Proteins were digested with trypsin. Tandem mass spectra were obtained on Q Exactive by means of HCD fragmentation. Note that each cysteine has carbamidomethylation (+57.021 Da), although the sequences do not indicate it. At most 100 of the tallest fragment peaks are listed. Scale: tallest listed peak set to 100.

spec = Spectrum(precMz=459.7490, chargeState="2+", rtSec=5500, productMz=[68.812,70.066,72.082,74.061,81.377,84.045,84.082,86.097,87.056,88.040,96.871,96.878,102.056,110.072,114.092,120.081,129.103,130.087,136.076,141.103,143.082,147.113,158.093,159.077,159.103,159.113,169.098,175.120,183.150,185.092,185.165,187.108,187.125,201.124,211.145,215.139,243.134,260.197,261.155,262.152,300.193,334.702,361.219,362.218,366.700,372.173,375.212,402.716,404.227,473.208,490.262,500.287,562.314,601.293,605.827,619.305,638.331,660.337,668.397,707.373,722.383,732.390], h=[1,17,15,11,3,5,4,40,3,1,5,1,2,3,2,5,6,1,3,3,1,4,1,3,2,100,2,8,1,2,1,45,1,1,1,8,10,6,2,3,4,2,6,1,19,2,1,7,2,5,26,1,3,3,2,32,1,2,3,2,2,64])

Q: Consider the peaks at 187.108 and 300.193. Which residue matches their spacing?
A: Gap of 113.085 observed, consistent with residue mass 113.084 for leucine or isoleucine (L/I).

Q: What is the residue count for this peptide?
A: It has 8 residues.

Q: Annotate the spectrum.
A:
- 175.120: y1
- 262.152: y2
- 361.219: y3
- 490.262: y4
- 619.305: y5
- 732.390: y6
- 366.700: y6++
- 187.108: b2
- 300.193: b3
- 158.093: y1-NH3
- 601.293: y5-H2O
- 169.098: b2-H2O
- 159.113: a2
- 215.139: int(LE-CO)
- 243.134: int(LE)
- 72.082: Imm-V
- 84.045: Imm-E-H2O
- 86.097: Imm-L/I
- 102.056: Imm-E

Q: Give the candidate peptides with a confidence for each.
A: SVLEEVSR
Estimated confidence: firm, 99%